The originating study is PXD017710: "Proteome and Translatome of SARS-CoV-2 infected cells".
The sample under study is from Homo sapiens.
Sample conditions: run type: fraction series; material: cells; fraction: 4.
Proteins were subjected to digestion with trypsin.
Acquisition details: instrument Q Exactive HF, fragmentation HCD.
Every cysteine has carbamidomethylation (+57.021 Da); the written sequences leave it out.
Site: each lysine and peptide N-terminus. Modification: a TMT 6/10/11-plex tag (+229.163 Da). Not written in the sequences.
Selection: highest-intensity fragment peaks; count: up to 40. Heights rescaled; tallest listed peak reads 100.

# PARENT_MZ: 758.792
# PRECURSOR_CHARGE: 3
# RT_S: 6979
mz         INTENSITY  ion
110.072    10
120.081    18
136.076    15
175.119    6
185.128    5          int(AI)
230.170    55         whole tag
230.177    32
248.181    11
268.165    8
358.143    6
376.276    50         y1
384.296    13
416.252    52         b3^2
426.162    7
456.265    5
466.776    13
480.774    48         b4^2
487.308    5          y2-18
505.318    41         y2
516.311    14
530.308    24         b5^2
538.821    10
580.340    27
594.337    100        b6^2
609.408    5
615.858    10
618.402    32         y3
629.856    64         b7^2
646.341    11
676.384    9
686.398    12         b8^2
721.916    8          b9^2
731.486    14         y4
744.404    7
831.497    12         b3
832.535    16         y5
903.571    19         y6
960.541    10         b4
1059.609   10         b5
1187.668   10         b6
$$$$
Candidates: {"KEDEVQAIATLIEK": 0.99}
PTMs: only the fixed ones | Elemental formula: C93[13C]12H179N20[15N]3O31 | Calculated mass: 2273.3451 Da | Intensity explained: 71% | Taxon: Homo sapiens | Residues the ladder does not order: K1-D3